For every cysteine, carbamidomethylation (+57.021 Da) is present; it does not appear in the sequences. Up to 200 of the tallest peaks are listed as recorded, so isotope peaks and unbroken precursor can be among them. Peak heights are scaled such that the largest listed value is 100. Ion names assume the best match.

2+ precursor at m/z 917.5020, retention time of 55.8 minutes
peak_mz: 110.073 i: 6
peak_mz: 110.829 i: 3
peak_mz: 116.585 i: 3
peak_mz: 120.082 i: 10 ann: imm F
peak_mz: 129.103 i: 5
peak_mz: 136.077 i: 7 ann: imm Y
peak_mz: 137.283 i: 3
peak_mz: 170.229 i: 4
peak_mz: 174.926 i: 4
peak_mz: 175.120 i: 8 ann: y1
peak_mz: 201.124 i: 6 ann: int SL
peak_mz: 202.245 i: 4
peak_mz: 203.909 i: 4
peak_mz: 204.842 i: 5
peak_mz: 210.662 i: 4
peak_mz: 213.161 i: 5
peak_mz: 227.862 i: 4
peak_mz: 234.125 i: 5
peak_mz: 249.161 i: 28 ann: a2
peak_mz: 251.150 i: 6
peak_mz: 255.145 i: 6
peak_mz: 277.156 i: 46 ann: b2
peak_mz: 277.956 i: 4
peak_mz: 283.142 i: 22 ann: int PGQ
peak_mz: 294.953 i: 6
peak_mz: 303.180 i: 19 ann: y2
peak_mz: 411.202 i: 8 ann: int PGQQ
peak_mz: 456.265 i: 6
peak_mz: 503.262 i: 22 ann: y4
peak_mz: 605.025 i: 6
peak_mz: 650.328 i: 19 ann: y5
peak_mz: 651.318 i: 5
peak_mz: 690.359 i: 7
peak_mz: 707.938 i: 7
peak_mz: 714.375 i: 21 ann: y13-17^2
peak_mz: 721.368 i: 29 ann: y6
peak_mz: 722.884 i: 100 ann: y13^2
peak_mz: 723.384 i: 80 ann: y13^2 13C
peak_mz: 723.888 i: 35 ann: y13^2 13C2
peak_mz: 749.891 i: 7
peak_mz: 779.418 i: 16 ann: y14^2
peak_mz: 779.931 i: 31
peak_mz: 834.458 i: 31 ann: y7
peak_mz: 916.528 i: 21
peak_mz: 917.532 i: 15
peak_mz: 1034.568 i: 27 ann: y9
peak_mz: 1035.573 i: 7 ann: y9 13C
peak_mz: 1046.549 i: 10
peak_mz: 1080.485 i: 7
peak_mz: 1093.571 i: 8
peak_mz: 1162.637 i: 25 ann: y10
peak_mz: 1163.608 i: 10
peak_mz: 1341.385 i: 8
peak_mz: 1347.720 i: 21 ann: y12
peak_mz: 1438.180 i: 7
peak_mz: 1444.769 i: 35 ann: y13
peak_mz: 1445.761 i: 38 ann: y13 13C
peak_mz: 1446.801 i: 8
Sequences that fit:
1) LYLPGQQSLLAFAEQR 0.99
PTMs: none
Molecular formula: C84H132N22O24
Calculated monoisotopic mass: 1832.9785 Da
Taxon: Homo sapiens
Observed mass: 1832.989 Da
Residues the ladder does not order: L1-Y2, G5-Q6, S8-L9, A13-E14

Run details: The sample derives from Homo sapiens. Spectra were acquired by HCD fragmentation.